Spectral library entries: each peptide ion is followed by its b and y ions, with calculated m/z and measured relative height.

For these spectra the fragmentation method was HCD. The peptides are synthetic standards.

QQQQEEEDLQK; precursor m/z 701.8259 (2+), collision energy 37
> 147.113 Th, 85 <y1>
> 257.124 Th, 100 <b2>
> 275.171 Th, 92 <y2>
> 385.183 Th, 33 <b3>
> 388.255 Th, 87 <y3>
> 503.282 Th, 85 <y4>
> 632.325 Th, 62 <y5>
> 761.368 Th, 72 <y6>
> 890.410 Th, 77 <y7>
> 1018.469 Th, 26 <y8>
> 1146.527 Th, 18 <y9>

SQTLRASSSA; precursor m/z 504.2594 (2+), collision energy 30
> 177.087 Th, 24 <y2>
> 216.098 Th, 48 <b2>
> 264.119 Th, 4 <y3>
> 317.146 Th, 6 <b3>
> 416.220 Th, 2 <b8^2+>
> 459.736 Th, 2 <b9^2+>
> 578.289 Th, 10 <y6>
> 586.331 Th, 5 <b5>
> 657.368 Th, 5 <b6>
> 691.373 Th, 23 <y7>
> 744.400 Th, 13 <b7>
> 792.421 Th, 100 <y8>
> 831.432 Th, 21 <b8>
> 918.464 Th, 5 <b9>

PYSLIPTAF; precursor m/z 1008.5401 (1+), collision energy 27
> 237.123 Th, 2 <y2>
> 261.123 Th, 10 <b2>
> 338.171 Th, 2 <y3>
> 348.155 Th, 29 <b3>
> 435.224 Th, 69 <y4>
> 461.239 Th, 100 <b4>
> 548.308 Th, 10 <y5>
> 574.324 Th, 63 <b5>
> 671.376 Th, 4 <b6>
> 772.424 Th, 2 <b7>
> 843.461 Th, 6 <b8>

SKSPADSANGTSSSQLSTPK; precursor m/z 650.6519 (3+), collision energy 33
> 147.113 Th, 16 <y1>
> 216.134 Th, 81 <b2>
> 244.166 Th, 99 <y2>
> 303.166 Th, 37 <b3>
> 337.161 Th, 2 <b7^2+>
> 345.213 Th, 38 <y3>
> 380.714 Th, 2 <y7^2+>
> 429.701 Th, 2 <b9^2+>
> 432.245 Th, 41 <y4>
> 471.256 Th, 7 <b5>
> 508.736 Th, 3 <b11^2+>
> 545.329 Th, 40 <y5>
> 586.283 Th, 30 <b6>
> 673.315 Th, 11 <b7>
> 673.388 Th, 20 <y6>
> 744.352 Th, 22 <b8>
> 760.420 Th, 54 <y7>
> 824.395 Th, 3 <y17^2+>
> 847.452 Th, 78 <y8>
> 858.395 Th, 18 <b9>
> 915.417 Th, 13 <b10>
> 934.484 Th, 100 <y9>
> 1016.464 Th, 5 <b11>
> 1035.532 Th, 17 <y10>
> 1092.553 Th, 19 <y11>
> 1103.496 Th, 5 <b12>
> 1206.596 Th, 8 <y12>

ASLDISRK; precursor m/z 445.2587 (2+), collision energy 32
> 147.113 Th, 1 <y1>
> 159.076 Th, 17 <b2>
> 252.169 Th, 3 <y4^2+>
> 303.214 Th, 2 <y2>
> 309.682 Th, 7 <y5^2+>
> 366.224 Th, 19 <y6^2+>
> 387.187 Th, 6 <b4>
> 390.246 Th, 21 <y3>
> 409.740 Th, 24 <y7^2+>
> 503.330 Th, 43 <y4>
> 618.357 Th, 100 <y5>
> 731.441 Th, 34 <y6>
> 818.473 Th, 12 <y7>

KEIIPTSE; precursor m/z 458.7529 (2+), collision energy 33
> 148.060 Th, 91 <y1>
> 235.092 Th, 84 <y2>
> 258.145 Th, 26 <b2>
> 336.140 Th, 11 <y3>
> 371.229 Th, 46 <b3>
> 433.193 Th, 58 <y4>
> 484.313 Th, 100 <b4>
> 581.366 Th, 4 <b5>
> 682.413 Th, 15 <b6>
> 769.445 Th, 6 <b7>